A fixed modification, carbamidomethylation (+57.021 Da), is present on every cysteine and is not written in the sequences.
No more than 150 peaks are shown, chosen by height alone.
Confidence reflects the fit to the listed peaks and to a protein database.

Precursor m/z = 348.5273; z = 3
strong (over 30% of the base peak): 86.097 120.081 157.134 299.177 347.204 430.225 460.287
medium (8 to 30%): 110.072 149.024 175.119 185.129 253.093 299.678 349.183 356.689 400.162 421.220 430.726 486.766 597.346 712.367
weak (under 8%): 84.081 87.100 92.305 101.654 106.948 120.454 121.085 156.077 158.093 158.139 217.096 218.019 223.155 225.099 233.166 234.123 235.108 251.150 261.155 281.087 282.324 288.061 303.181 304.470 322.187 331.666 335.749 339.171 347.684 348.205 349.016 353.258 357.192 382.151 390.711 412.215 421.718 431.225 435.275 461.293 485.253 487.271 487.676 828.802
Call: ALFDHLTAR
Confidence in the match: 99%
Calculated monoisotopic mass: 1042.5560 Da
Mass error: +3.9 ppm
Explained intensity: 79%
Cleavages seen: 6 of 8
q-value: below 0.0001
Source protein: Lysophospholipase D GDPD1 (Gdpd1, Q9CRY7)
Residues: 263-271
Neutral mass: 1042.560 Da
Residues whose order the peaks leave open: L6-A8
Annotation:
86.097 → L/I immonium
87.100 → L/I immonium isotope
110.072 → H immonium
120.081 → F immonium
121.085 → F immonium isotope
157.134 → a2
158.093 → y1-NH3
158.139 → a2 isotope
175.119 → y1
185.129 → b2
223.155 → internal-HL-CO
225.099 → internal-DH-CO
251.150 → internal-HL
253.093 → internal-DH
299.177 → y5++
299.678 → y5++ isotope
356.689 → y6++
357.192 → y6++ isotope
400.162 → internal-FDH
421.220 → y7-H2O++
421.718 → y7-H2O++ isotope
430.225 → y7++
430.726 → y7++ isotope
431.225 → y7++ 2nd isotope
460.287 → y4
461.293 → y4 isotope
486.766 → y8++
487.271 → y8++ isotope
597.346 → y5
712.367 → y6

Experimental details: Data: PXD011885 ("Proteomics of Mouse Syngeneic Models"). In terms of species, the sample is from Mus musculus. Recorded for this sample: strain: MC38; tumor type: colorectal cancer; extract: membrane-enriched fraction. Enzyme: trypsin. Which instrument and fragmentation? Q Exactive and HCD.